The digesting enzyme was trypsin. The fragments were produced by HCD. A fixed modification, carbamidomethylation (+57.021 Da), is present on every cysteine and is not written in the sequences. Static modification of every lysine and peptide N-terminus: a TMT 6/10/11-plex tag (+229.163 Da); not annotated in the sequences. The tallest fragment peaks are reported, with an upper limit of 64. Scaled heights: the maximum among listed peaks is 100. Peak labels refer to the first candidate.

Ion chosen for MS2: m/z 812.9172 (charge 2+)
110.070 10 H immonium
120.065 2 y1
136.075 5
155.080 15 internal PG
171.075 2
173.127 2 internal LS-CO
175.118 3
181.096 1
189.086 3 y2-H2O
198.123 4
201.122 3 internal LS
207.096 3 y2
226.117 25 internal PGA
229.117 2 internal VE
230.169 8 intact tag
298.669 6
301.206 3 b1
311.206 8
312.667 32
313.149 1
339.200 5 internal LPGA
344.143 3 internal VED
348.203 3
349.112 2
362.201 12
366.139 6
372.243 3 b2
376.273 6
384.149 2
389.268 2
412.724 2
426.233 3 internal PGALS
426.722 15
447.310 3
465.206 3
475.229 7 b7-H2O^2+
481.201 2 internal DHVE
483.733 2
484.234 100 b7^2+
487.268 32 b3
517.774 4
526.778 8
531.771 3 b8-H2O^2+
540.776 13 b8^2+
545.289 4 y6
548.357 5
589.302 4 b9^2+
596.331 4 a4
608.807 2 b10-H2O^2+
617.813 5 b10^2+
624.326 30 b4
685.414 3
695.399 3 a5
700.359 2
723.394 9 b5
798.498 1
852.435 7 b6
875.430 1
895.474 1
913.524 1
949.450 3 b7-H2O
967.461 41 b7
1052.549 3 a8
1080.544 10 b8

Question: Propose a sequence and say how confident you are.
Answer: {"AADHVEDLPGALST": "99%"}

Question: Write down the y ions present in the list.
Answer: y1, y2 and y6.

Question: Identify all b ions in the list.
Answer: b1, b2, b3, b4, b5, b6, b7, b8, b9 and b10.

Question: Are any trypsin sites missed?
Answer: The peptide contains none.

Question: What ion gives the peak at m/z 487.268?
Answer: The signal at m/z 487.268 corresponds to b3, namely the first 3 residues (AAD), charge 1+.